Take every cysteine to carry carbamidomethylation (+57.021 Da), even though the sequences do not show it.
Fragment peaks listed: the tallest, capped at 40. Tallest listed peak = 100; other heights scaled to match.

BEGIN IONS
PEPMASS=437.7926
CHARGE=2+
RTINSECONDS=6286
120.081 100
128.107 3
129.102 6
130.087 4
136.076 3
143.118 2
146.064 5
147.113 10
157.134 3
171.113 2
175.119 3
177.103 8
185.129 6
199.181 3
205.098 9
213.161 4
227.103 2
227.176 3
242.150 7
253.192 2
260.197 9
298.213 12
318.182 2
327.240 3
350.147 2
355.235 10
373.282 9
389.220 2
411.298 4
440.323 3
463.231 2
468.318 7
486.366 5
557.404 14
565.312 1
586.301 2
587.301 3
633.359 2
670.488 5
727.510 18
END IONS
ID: FGIAILLK (very high, 99%)
PTMs: none
Molecular formula: C44H75N9O9
Theoretical neutral mass: 873.5688 Da
Mass error: +2.1 ppm
Bond coverage: 7 of 7
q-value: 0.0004
Organism: Bombyx mori
Peak annotations:
| m/z | ion |
|---|---|
| 147.11 | y1 |
| 260.20 | y2 |
| 373.28 | y3 |
| 486.37 | y4 |
| 557.40 | y5 |
| 670.49 | y6 |
| 727.51 | y7 |
| 205.10 | b2 |
| 318.18 | b3 |
| 389.22 | b4 |
| 129.10 | y1-H2O |
| 130.09 | y1-NH3 |
| 177.10 | a2 |
| 143.12 | int GI-CO |
| 157.13 | int IA-CO |
| 171.11 | int GI |
| 185.13 | int IA |
| 199.18 | int IL-CO |
| 227.18 | int IL |
| 242.15 | int GIA |
| 298.21 | int IAI |
| 355.24 | int GIAI |
| 411.30 | int IAIL |
| 120.08 | imm(F) |

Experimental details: Organism: Bombyx mori. The sample: material: whole animal; time: pupa, day 3 post-pupation; stage: pupa. The protein sample was treated with trypsin for digestion. Mass spectrometer: Orbitrap Exploris 480. Fragmentation method: HCD.